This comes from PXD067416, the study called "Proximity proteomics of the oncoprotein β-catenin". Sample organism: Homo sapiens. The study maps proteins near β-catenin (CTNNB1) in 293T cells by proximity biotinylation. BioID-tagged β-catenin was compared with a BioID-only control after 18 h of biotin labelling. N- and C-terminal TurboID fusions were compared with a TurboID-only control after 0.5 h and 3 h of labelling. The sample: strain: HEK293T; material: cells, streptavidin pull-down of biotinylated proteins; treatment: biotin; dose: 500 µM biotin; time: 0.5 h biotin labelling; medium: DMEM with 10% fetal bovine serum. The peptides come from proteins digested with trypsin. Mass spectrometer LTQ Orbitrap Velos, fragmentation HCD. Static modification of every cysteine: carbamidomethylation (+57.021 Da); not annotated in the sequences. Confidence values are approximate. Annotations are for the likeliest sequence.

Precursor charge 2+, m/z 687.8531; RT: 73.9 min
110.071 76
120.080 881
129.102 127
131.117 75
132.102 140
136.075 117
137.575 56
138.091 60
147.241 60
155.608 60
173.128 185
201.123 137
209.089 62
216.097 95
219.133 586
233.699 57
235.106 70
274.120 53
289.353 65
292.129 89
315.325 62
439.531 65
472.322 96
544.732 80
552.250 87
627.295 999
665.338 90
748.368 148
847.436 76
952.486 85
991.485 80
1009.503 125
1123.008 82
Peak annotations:
y1 132.102
y2 219.133
b2 216.097
b5 552.250
b6 665.338
b9 952.486
b10 1009.503
y2-H2O 201.123
b7-H2O 748.368
b8-H2O 847.436
b10-H2O 991.485
internal-FS 235.106
internal-SGF-H2O 274.120
internal-SGF 292.129
H immonium 110.071
F immonium 120.080
Sequence: NTAQHLTVSGFSL [almost certain]
Elemental formula: C60H95N17O20; Bond coverage: 7 of 12; Protein match: Serine/threonine-protein kinase greatwall (MASTL, Q96GX5); Residues: 867-879; Observed mass: 1373.692 Da; Order not shown by the fragments: N1-T2, A3-H5, T7-S9